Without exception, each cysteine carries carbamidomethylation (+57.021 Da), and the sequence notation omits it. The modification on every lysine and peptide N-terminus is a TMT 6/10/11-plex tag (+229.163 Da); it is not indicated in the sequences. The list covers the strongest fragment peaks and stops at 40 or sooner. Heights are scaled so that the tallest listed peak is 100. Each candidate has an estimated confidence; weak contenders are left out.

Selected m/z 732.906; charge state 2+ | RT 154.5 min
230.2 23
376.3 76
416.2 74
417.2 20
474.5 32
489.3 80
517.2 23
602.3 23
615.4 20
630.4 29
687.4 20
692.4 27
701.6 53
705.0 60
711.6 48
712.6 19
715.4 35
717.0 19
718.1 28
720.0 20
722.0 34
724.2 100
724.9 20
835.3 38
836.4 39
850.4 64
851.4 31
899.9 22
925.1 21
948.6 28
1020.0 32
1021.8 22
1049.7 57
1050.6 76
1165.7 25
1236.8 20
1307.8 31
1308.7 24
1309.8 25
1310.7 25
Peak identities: 416.2 -> b2, 417.2 -> b2 isotope, 489.3 -> a3, 517.2 -> b3, 602.3 -> a4, 615.4 -> y5, 630.4 -> b4, 687.4 -> b5, 724.2 -> parent-H2O²⁺, 835.3 -> y7, 850.4 -> b6, 851.4 -> b6 isotope, 948.6 -> y8, 1049.7 -> y9
Leading candidate: ADTIGYPVMIR
How sure: 99%
Mods: only the fixed ones | Theoretical neutral mass: 1463.8009 Da | Share of listed intensity explained: 42% | Organism: Rattus norvegicus | Observed mass: 1463.797 Da | Termini: one end was not made by the enzyme | Order not fixed by the main ion series: A1-D2, P7-R11

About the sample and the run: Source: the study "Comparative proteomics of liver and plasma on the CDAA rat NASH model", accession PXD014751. The sample derives from Rattus norvegicus. Liver homogenised, or plasma depleted of six abundant proteins; SDS denaturation, TCEP/iodoacetamide, acetone precipitation, trypsin/LysC digest, TMT labelling, high-pH reversed-phase fractionation into 8 fractions; nanoLC C18 75 cm, Orbitrap Fusion Lumos SPS-MS3. Sample conditions: strain: Han Wistar (RjHan:WI); time: 12 weeks on diet; diet: CDAA and CSAA animals mixed in one TMT plex. Digest: trypsin. Instrument: Orbitrap Fusion Lumos, CID. Expect fragment mass errors of up to 0.5 m/z.